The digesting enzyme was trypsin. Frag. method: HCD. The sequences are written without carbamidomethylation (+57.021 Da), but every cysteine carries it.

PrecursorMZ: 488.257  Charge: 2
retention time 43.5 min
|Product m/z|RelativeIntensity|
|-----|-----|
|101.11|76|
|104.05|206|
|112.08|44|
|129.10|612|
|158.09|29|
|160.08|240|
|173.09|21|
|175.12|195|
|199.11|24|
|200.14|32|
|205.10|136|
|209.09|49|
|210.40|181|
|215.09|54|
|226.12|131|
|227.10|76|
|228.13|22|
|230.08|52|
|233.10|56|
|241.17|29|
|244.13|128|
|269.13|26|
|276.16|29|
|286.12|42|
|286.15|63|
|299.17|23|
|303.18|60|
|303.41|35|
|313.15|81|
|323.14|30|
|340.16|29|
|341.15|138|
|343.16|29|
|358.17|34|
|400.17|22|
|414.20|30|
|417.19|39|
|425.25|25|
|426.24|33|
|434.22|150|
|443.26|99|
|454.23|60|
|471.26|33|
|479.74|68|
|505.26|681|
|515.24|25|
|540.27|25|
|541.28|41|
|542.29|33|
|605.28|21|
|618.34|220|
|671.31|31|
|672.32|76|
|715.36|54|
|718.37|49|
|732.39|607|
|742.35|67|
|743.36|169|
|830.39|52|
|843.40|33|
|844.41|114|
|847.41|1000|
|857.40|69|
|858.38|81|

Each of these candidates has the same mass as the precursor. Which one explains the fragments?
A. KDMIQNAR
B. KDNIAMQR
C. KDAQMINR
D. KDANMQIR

B = KDNIAMQR. The b and y ions that match come to 4 for A, 11 for B, 4 for C and 4 for D.

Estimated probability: 99%
Assigned peaks: a1 at 101.11; immonium M at 104.05; y1-NH3 at 158.09; y1 at 175.12; internal-NI-CO at 200.14; b2-H2O at 226.12; b2-NH3 at 227.10; internal-NI at 228.13; internal-DN at 230.08; b2 at 244.13; y2-NH3 at 286.15; internal-NIA at 299.17; y2 at 303.18; b3-H2O at 340.16; b3-NH3 at 341.15; internal-DNI at 343.16; b3 at 358.17; internal-DNIA at 414.20; y3-NH3 at 417.19; y3 at 434.22; a4 at 443.26; b4-NH3 at 454.23; b4 at 471.26; prec-NH3 2+ at 479.74; y4 at 505.26; b5 at 542.29; y5 at 618.34; y6-NH3 at 715.36; y6 at 732.39; y7-NH3 at 830.39; y7 at 847.41